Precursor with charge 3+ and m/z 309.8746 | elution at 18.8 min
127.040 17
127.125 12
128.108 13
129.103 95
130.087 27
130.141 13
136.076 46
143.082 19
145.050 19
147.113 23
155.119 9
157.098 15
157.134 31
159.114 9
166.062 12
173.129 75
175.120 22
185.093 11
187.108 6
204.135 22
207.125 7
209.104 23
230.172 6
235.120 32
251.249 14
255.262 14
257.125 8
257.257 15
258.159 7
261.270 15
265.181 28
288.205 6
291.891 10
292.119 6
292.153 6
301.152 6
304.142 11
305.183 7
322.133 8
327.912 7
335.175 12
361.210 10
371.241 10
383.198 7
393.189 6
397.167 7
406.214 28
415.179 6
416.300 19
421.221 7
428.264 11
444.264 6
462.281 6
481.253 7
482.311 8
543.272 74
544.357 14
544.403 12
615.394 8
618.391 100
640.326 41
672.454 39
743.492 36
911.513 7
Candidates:
  IAAKQRLK | low
  AIAGAKLRK | very low
More than one peptide fits the precursor and some of the fragments.
Precursor neutral mass: 926.602 Da
Assignments (top candidate):
- 129.103: y(1)-H2O
- 672.454: y(5)
- 743.492: y(6)
- 157.134: a(2)
- 130.087: y(1)-NH3
- 147.113: y(1)
- 416.300: y(3)
- 544.357: y(4)
Probably co-isolated: TVSPHAMGK, 3+, precursor 309.83. Ions: y(2) 204.135, y(3) 335.175, y(4) 406.214, y(5) 543.272, y(6) 640.326

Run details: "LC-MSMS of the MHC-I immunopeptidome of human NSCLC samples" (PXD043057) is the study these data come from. Derived from Homo sapiens. Recorded for this sample: material: lung tumor tissue; clinical group: non-small cell lung carcinoma; extract: MHC class I immunoprecipitation (W6/32), eluted peptides. The experiment did not involve protease digestion of the sample. Which instrument? orbitrap.